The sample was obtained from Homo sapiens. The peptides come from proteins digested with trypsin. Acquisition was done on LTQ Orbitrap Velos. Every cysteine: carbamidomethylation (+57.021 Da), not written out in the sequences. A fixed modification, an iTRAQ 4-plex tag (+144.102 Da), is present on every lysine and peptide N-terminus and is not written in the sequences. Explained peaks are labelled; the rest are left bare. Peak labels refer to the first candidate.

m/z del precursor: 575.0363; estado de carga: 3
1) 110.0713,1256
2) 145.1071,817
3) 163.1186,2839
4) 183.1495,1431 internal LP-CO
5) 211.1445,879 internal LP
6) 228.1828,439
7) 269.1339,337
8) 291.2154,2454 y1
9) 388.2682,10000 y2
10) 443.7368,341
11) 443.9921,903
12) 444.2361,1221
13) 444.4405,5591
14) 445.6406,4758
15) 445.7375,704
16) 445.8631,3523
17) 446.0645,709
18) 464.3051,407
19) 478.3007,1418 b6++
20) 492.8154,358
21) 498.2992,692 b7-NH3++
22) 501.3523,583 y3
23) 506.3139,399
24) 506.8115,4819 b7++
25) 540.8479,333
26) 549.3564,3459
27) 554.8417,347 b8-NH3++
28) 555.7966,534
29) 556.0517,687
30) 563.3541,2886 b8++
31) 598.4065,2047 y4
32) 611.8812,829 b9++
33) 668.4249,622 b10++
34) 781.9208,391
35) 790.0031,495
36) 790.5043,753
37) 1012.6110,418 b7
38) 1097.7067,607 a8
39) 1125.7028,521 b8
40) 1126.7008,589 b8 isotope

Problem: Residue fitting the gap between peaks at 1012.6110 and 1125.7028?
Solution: Spacing 113.0918 -> leucine or isoleucine (L/I), residue mass 113.0841.

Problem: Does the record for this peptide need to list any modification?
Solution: No modification to report.

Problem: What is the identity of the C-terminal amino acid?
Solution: K = lysine.

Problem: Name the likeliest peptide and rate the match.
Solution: RKVPGEGLPLPK (almost certain)

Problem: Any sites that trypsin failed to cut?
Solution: 2, located after R1 and K2.